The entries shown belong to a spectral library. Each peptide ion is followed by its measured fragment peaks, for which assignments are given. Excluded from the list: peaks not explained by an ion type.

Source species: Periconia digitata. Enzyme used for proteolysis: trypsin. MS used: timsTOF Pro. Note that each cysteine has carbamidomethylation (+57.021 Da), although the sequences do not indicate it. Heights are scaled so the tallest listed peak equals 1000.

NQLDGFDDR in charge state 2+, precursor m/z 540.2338
-----
243.107[20] [b2]
290.144[11] [y2]
474.209[15] [y8-H2O++]
552.238[99] [y4]
609.257[432] [y5]
724.285[775] [y6]
819.359[30] [y7-H2O]
837.369[1000] [y7]
-----
Confidence in the match: high, 99%

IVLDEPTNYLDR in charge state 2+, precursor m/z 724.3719
-----
476.207[19] [internal PTNY]
492.238[16] [internal TNYL]
542.312[39] [a5]
552.747[17] [y9-H2O++]
561.752[25] [y9++]
570.314[113] [b5]
658.818[29] [y11-H2O++]
680.328[57] [y5]
781.377[38] [y6]
878.432[1000] [y7]
1007.470[182] [y8]
1104.496[32] [y9-H2O]
1122.502[803] [y9]
1235.587[612] [y10]
1273.620[18] [b11]
1334.650[113] [y11]
-----
Confidence in the match: high, 99%